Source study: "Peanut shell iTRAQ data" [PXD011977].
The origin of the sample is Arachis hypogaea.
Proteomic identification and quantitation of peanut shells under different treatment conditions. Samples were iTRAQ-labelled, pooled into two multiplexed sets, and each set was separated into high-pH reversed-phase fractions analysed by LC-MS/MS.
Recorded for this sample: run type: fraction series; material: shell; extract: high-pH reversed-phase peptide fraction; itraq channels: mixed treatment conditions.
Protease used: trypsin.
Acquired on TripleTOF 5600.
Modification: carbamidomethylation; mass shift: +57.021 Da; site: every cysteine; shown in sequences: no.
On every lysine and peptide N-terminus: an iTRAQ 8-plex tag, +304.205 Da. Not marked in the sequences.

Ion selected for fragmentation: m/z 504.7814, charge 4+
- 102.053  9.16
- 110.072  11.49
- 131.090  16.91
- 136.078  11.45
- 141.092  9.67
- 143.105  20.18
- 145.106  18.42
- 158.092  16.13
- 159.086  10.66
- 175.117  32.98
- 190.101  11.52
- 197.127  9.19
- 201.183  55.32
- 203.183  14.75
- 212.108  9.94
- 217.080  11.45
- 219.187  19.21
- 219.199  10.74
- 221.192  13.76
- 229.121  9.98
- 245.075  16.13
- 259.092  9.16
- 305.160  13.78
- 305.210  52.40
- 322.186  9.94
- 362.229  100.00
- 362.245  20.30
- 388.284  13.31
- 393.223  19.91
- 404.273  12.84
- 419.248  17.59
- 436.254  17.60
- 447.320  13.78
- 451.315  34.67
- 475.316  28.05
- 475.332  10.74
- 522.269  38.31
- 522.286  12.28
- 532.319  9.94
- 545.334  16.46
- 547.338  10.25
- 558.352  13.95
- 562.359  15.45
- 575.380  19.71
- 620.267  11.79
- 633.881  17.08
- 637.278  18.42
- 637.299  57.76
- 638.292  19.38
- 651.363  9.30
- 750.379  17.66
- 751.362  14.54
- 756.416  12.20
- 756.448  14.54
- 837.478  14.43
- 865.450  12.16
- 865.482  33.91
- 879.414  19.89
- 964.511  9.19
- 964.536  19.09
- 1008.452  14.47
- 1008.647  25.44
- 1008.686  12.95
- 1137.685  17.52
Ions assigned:
175.117	y1+
322.186	y2+
393.223	y3+
522.269	y4+
637.299	y5+
750.379	y6+
879.414	y7+
1008.452	y8+
362.229	b1+
475.316	b2+
1008.647	b4+
1137.685	b5+
633.881	b6++
158.092	y1-NH3+
305.160	y2-NH3+
620.267	y5-NH3+
558.352	b3-H2O+
447.320	a2+
102.053	imm E
305.210	whole tag
638.292	y5+ iso1
Ranking:
  GLTKEEIDEAFR: secure, 99%
Mods: only the fixed ones
Chemical formula: C75[13C]14H146N22[15N]2O28
Matched intensity: 45%
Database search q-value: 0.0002
Order taken from the database: T3-K4